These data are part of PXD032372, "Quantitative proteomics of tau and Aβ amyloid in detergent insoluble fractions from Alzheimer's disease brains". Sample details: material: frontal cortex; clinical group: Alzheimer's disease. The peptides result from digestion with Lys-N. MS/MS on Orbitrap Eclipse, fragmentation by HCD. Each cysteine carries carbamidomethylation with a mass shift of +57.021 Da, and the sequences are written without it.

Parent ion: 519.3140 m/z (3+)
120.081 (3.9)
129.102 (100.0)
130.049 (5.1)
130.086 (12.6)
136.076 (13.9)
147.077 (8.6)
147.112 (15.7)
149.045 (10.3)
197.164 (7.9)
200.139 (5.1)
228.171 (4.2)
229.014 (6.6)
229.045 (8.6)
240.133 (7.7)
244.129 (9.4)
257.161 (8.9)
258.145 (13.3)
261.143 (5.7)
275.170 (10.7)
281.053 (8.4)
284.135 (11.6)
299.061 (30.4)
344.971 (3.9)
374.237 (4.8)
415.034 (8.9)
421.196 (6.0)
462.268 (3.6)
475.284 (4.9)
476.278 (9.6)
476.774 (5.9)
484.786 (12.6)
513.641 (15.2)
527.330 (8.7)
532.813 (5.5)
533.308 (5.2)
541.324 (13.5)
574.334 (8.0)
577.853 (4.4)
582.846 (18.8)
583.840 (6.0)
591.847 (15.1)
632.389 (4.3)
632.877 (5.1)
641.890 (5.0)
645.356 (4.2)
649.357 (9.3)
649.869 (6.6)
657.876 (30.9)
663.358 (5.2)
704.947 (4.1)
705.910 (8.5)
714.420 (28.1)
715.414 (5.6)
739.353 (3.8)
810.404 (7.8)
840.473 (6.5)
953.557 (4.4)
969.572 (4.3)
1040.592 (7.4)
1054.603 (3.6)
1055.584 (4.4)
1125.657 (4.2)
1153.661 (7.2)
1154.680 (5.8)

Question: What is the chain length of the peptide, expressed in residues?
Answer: It has 13 residues.

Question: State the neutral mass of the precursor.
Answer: 1554.920 Da = 3 × (m/z − 1.00728).

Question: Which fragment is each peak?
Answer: y1+ at 147.112; y2+ at 275.170; y3+ at 374.237; y4+ at 475.284; y11++ at 657.876; y12++ at 714.420; b8++ at 484.786; b9++ at 541.324; b10++ at 591.847; y1-H2O+ at 129.102; y1-NH3+ at 130.086; y2-H2O+ at 257.161; y2-NH3+ at 258.145; y11-NH3++ at 649.357; y12-NH3++ at 705.910; b8-NH3++ at 476.278; b9-NH3++ at 532.813; b10-H2O++ at 582.846; b11-H2O++ at 632.389; b11-NH3++ at 632.877; precursor-NH3+++ at 513.641

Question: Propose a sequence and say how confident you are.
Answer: KLTQRQVNITVQK - 99%

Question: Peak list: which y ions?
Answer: y1, y2, y3, y4, y11 and y12.

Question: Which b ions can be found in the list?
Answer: b8, b9 and b10.